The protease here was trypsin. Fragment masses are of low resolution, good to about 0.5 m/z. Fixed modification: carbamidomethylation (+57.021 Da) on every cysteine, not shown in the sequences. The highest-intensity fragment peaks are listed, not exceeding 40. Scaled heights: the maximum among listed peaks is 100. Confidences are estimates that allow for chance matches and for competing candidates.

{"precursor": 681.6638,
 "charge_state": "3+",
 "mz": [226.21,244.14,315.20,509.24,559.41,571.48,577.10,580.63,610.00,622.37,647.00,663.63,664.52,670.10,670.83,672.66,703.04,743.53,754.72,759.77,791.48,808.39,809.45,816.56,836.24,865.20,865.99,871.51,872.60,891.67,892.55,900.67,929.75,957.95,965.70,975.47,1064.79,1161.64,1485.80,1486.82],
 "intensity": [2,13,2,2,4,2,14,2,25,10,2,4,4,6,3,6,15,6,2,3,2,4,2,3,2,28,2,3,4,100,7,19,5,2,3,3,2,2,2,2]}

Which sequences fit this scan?
QGEPNLWTGRLDSETDPK - 0.99

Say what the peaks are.
244.14 = y(2)+, 315.20 = b(3)+, 559.41 = y(10)++, 577.10 = y(15)+++, 610.00 = y(11)++, 622.37 = b(6)-NH3+, 703.04 = y(12)++, 759.77 = y(13)++, 791.48 = y(7)+, 808.39 = b(7)-NH3+, 809.45 = b(7)-NH3+ M+1, 816.56 = y(14)++, 865.20 = y(15)++, 891.67 = b(16)-H2O++, 900.67 = b(16)++, 929.75 = y(16)++